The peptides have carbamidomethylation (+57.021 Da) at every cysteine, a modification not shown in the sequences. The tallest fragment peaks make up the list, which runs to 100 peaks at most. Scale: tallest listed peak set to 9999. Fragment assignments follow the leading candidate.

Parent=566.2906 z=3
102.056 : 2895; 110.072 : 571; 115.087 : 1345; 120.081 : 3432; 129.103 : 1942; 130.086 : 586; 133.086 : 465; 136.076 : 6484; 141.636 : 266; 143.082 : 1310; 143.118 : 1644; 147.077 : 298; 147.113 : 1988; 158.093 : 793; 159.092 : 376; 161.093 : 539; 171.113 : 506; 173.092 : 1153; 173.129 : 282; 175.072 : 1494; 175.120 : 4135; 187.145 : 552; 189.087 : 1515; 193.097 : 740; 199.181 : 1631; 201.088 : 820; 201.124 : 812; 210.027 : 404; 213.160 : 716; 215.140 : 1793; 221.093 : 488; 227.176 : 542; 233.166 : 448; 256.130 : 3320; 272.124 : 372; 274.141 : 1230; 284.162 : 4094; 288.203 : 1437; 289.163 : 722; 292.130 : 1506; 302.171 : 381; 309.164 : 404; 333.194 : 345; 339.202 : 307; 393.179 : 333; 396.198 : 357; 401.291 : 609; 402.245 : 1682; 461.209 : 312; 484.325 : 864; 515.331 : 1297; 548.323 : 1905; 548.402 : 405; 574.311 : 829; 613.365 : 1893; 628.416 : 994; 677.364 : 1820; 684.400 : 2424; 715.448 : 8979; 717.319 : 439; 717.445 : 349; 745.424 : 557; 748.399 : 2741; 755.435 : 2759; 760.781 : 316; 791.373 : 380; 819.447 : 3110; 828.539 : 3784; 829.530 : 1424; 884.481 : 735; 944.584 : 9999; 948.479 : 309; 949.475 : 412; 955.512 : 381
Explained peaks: 175.120 y1; 288.203 y2; 401.291 y3; 548.323 y4; 677.364 y5; 748.399 y6; 819.447 y7; 948.479 y8; 175.072 b2; 274.141 b3; 949.475 b10; 158.093 y1-NH3; 484.325 y4-CH4SO; 613.365 y5-CH4SO; 884.481 y8-CH4SO; 256.130 b3-H2O; 147.077 a2; 272.124 internal AAE; 292.130 internal GYA; 461.209 internal AEM[Oxidation]I; 102.056 Imm-E; 136.076 Imm-Y
Plausible peptides:
  SSVLGYAAEAAEM[Oxidation]ILR	secure, 99%
Precursor error: -0.1 ppm
Bonds covered: 10 of 15
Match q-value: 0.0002
From protein: CCT-beta (Tb11.42.0003, Q386W9)
Residues: 500-515
Organism: Trypanosoma brucei
Observed mass: 1695.850 Da

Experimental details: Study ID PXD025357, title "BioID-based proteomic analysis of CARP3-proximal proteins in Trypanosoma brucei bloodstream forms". Organism of origin: Trypanosoma brucei. Recorded for this sample: material: cells; time: bloodstream form. Protein digestion was performed with trypsin. Acquired on Q Exactive. Fragment m/z values are singly charged equivalents where a charge could be assigned, and as recorded otherwise.